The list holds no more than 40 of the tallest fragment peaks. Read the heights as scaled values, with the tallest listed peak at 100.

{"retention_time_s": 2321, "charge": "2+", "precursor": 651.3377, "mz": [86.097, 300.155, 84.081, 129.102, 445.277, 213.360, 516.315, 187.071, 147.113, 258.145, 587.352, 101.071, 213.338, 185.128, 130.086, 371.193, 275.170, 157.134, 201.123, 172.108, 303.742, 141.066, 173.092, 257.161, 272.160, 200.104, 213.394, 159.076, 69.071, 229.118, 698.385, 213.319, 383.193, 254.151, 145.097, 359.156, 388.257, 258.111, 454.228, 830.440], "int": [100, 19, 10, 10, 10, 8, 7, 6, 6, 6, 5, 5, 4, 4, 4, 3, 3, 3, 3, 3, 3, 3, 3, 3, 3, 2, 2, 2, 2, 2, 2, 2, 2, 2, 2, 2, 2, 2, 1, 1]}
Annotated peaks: 147.113 y1; 275.170 y2; 388.257 y3; 445.277 y4; 516.315 y5; 587.352 y6; 830.440 y8; 187.071 b2; 300.155 b3; 371.193 b4; 129.102 y1-H2O; 130.086 y1-NH3; 257.161 y2-H2O; 258.145 y2-NH3; 698.385 y7-NH3; 454.228 b5-H2O; 159.076 a2; 272.160 a3; 145.097 int. AT-CO; 157.134 int. IA-CO; 172.108 int. QA-CO; 173.092 int. AT; 185.128 int. IA; 200.104 int. QA; 201.123 int. DI-CO; 229.118 int. DI; 84.081 imm. K-NH3; 86.097 imm. L/I; 101.071 imm. Q
Best hit: ADIATDQAAGLQK
Match confidence: near certain, 99%
Formula: C54H92N16O21 | Precursor mass error: -1.1 ppm | Cleavages seen: 10 of 12 | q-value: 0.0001 | Protein: Exopolysaccharide export protein/domain GumC/Wzc1 (GumC) (R53137_KAKDMLNK_00104, A0ABN9YNG7) | Position in protein: 1417-1429 | Taxon: Fructobacillus tropaeoli | Neutral mass: 1300.661 Da

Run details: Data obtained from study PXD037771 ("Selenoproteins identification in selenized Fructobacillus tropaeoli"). The material is from Fructobacillus tropaeoli. Proteolytic enzyme: trypsin. Tandem mass spectra were obtained on Q Exactive HF by means of HCD fragmentation.